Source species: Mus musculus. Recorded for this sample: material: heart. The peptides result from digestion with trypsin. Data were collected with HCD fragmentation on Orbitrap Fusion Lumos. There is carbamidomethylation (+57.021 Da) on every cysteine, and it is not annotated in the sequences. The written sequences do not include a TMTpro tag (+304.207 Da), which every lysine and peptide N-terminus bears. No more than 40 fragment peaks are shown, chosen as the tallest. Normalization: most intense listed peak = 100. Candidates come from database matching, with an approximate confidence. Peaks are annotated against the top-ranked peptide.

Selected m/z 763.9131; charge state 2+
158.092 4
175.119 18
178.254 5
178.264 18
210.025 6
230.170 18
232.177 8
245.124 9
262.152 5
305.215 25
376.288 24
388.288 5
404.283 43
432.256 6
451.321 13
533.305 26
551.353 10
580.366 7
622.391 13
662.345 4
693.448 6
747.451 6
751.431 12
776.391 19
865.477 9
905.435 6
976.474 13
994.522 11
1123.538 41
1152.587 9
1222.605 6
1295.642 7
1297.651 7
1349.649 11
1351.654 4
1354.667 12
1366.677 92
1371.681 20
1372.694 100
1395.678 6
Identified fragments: 404.283 = b1, 1123.538 = y10, 533.305 = y5, 305.215 = cleaved tag, 376.288 = a1, 776.391 = y7, 175.119 = y1, 976.474 = y9, 622.391 = b3, 751.431 = b4, 994.522 = b6, 551.353 = b2, 865.477 = b5, 245.124 = y2-NH3, 1152.587 = b8, 432.256 = y4, 905.435 = y8, 262.152 = y2, 662.345 = y6, 158.092 = y1-NH3
Proposed sequence: VFAENETGLSR
Match probability: 99%
Lower-ranked matches: none close
Mods: only the fixed ones; Molecular formula: C60[13C]7H108N16[15N]2O22; Monoisotopic mass: 1525.8061 Da; Mass error: +3.6 ppm; Species: Mus musculus; Order not shown by the fragments: none